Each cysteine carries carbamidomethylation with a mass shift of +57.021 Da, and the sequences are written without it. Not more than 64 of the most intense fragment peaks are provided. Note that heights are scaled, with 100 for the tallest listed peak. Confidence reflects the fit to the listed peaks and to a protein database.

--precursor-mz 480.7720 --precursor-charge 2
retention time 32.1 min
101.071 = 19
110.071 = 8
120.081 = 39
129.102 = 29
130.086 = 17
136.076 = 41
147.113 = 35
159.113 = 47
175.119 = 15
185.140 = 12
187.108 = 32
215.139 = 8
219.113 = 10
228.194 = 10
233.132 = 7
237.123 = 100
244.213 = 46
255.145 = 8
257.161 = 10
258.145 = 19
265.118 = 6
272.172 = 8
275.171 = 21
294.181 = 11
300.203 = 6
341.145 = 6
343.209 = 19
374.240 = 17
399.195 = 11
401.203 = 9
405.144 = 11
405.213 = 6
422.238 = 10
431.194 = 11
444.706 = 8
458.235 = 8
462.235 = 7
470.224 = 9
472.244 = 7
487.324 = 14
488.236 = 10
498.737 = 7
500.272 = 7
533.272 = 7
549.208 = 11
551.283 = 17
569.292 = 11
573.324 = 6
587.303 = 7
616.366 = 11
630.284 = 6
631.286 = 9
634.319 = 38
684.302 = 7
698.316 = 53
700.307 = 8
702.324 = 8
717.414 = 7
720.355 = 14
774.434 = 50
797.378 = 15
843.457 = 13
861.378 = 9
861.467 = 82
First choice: VSGTELVQK 0.99
Modifications: none; Monoisotopic mass: 959.5288 Da; Mass error: +0.7 ppm; Order not fixed by the main ion series: none
Fragment ions: 101.071 immonium Q | 129.102 y1-H2O | 130.086 y1-NH3 | 147.113 y1 | 159.113 a2 | 187.108 b2 | 257.161 y2-H2O | 258.145 y2-NH3 | 275.171 y2 | 374.240 y3 | 401.203 GTEL internal | 487.324 y4 | 569.292 b6-H2O | 587.303 b6 | 616.366 y5 | 717.414 y6 | 774.434 y7 | 843.457 y8-H2O | 861.467 y8
Another precursor seems to contribute: TYM[Oxidation]EQFK, 2+, precursor 481.72. Ions: 265.118 b2 | 294.181 y2 | 422.238 y3 | 551.283 y4 | 698.316 y5 | 861.378 y6

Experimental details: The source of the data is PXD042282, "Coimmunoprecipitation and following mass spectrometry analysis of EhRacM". This sample is of Entamoeba histolytica HM-1:IMSS origin. Sample conditions: strain: HM-1:IMSS; material: trophozoites; genotype: empty vector (pEhEx-HA mock); treatment: DSP crosslinking; medium: BIS medium; extract: anti-HA co-immunoprecipitation eluate. Proteins were subjected to digestion with trypsin. The data come from Orbitrap Fusion Lumos.